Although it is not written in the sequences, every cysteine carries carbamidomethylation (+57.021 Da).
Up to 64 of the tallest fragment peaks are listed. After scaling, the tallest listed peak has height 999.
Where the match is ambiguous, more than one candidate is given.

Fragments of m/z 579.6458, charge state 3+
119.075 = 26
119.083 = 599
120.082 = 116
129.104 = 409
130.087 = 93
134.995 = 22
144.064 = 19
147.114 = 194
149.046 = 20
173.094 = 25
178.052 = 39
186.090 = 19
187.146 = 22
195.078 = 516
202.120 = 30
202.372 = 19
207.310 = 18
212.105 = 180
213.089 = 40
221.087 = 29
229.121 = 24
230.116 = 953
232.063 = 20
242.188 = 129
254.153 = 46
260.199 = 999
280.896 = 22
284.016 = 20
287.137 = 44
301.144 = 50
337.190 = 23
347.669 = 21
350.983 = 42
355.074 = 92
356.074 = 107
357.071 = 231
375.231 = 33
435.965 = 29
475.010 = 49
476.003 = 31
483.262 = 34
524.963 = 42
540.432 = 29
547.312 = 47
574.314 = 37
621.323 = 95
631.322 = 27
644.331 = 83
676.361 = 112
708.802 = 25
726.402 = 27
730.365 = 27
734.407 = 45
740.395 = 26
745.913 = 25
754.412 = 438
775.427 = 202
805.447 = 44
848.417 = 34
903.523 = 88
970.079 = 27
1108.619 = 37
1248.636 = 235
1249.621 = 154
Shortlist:
#1 TQGTLEGFKVETADLK - high, 99%
Mods: none
Formula: C76H125N19O27
Calculated mass: 1735.8992 Da
Explained intensity: 58%
Protein's organism: Homo sapiens
Precursor neutral mass: 1735.916 Da
Peak annotations:
147.114,y1 +K
260.199,y2 +L
375.231,y3 +D
547.312,y5 +TA
676.361,y6 +E
775.427,y7 +V
903.523,y8 +K
754.412,y14++
230.116,b2 +TQ
287.137,b3 +G
129.104,y1-H2O
130.087,y1-NH3
242.188,y2-H2O
212.105,b2-H2O
213.089,b2-NH3
483.262,b5-H2O
730.365,b14-H2O++
202.120,a2
173.094,internal TA
186.090,internal QG
229.121,internal VE
120.082,Imm-F

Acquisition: The sample was prepared from Homo sapiens. The digest was prepared with trypsin. The technique used to fragment the peptides was HCD.